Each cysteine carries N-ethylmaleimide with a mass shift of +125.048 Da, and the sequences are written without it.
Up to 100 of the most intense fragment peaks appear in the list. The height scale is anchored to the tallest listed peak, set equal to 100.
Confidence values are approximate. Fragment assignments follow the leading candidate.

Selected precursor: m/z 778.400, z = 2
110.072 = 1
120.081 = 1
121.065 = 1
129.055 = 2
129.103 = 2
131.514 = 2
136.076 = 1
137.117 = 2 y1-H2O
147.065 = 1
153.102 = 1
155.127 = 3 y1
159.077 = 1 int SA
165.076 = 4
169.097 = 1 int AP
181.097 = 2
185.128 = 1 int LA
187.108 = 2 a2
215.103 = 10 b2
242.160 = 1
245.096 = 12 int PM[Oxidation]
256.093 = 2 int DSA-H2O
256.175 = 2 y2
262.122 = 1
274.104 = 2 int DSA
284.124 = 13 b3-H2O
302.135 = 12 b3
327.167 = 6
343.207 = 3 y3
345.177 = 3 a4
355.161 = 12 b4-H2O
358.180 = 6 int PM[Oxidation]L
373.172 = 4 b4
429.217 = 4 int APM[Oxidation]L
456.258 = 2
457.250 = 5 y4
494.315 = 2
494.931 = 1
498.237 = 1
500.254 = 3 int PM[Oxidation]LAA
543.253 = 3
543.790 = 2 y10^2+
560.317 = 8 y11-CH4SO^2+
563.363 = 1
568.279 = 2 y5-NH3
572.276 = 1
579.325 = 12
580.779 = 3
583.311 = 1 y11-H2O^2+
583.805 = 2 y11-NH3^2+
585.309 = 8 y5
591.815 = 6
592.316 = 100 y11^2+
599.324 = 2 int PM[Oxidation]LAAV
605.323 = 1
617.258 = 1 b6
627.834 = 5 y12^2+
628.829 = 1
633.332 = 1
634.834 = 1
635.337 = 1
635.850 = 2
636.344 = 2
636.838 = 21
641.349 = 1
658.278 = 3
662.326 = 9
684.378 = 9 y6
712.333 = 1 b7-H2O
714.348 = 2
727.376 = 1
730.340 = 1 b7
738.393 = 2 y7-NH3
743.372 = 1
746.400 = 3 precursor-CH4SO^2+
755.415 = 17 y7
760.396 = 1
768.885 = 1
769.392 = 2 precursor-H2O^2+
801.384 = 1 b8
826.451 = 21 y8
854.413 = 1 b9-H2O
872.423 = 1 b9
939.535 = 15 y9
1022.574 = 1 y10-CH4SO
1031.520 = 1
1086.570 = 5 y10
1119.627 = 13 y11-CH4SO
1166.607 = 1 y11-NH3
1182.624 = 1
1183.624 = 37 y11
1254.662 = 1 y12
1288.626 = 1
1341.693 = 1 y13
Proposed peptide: VDSAPM[Oxidation]LAAVQNSTK[Label:13C(6)15N(2)]
P(correct): 0.99
Mods: oxidation on M6 and a heavy SILAC label on K15
Elemental formula: C58[13C]6H110N16[15N]2O24S
Explained intensity: 76%
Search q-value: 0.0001
Protein: Protein misato (mst, O01939)
Protein positions: 507-521
Organism: Drosophila melanogaster
Residues the ladder does not order: V1-D2

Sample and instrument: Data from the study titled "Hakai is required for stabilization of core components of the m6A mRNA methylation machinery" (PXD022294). Organism of origin: Drosophila melanogaster. Conditions of this sample: strain: S2R+; material: cells; silac mix: Hakai knockdown (heavy) vs lacZ control knockdown (light), forward. Proteolytic enzyme: trypsin. MS/MS on Q Exactive Plus, fragmentation by HCD.